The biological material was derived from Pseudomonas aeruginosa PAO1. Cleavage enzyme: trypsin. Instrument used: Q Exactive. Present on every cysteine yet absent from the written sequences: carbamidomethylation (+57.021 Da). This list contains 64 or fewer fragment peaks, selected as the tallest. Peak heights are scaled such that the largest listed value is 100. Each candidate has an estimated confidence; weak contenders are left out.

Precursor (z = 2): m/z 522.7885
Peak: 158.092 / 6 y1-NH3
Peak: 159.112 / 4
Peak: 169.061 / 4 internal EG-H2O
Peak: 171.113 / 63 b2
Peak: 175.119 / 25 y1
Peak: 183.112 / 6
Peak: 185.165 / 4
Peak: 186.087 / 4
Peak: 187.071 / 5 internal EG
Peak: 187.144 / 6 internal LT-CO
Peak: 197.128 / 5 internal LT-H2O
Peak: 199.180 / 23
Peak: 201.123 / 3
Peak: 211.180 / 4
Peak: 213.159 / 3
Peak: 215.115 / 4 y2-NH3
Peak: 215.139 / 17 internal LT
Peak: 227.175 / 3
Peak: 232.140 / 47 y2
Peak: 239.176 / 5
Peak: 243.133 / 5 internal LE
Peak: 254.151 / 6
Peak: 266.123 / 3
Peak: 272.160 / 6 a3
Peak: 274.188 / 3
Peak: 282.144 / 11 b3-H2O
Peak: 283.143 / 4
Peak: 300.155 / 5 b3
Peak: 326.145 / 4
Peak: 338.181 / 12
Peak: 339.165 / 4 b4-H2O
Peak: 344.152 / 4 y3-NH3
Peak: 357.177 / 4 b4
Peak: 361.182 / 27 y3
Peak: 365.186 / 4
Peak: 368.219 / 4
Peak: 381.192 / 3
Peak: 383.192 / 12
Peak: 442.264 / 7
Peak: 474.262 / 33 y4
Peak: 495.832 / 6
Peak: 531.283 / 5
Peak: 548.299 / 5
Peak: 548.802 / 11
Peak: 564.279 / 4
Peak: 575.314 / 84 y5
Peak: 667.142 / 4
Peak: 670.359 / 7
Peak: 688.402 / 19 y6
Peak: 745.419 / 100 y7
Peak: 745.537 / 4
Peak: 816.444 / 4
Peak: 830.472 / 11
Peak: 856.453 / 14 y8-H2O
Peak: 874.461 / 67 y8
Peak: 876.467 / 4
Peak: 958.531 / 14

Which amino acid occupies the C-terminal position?
Residue: arginine (R).

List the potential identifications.
GLEGLTLEGR
Confidence in the match: 0.99
Close rivals: none found

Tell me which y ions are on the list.
y1, y2, y3, y4, y5, y6, y7 and y8.

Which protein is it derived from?
Probable ferredoxin (PA1551, Q9I3G6), residues 405 to 414.

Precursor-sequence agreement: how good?
The deviation from the calculated m/z of 522.7878 is +1.3 ppm.